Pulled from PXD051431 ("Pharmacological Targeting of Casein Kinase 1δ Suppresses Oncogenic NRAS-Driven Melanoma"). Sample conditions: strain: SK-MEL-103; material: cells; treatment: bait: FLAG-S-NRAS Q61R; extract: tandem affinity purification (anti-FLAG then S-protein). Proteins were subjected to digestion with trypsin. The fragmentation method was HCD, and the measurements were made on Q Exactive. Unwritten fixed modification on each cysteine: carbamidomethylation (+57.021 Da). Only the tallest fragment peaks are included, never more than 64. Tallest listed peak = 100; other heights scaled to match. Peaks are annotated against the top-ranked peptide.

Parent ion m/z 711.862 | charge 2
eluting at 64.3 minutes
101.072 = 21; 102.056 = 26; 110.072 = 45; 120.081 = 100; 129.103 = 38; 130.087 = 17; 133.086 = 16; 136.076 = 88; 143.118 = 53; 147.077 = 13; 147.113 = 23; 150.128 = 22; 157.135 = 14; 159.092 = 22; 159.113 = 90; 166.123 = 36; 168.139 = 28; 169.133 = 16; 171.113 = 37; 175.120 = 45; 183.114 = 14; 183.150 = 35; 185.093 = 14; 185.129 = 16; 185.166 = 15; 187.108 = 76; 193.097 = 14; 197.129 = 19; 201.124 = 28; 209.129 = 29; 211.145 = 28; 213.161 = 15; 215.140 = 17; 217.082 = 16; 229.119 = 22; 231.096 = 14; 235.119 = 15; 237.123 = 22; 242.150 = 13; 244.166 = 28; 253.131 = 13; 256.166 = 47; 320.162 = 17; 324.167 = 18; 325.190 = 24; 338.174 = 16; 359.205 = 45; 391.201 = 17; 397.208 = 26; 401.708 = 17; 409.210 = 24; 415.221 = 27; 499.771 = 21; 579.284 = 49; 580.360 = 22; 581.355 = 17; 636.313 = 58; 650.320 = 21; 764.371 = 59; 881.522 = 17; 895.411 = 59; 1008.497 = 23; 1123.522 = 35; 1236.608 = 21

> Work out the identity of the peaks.
175.120 y1 +R | 359.205 y3 +PS | 579.284 y5 +GY | 636.313 y6 +G | 764.371 y7 +Q | 895.411 y8 +M | 1008.497 y9 +L | 1123.522 y10 +D | 1236.608 y11 +L | 187.108 b2 +SV | 415.221 b4 +LD | 397.208 b4-H2O | 159.113 a2 | 101.072 imm Q | 136.076 imm Y

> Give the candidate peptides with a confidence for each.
{"SVLDLMQGGYPSR": "99%"}

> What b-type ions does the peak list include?
b2 and b4.

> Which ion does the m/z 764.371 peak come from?
Ion: y7. m/z: 764.371. Corresponds to the last 7 residues (QGGYPSR), charge 1+.

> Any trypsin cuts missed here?
Count: 0.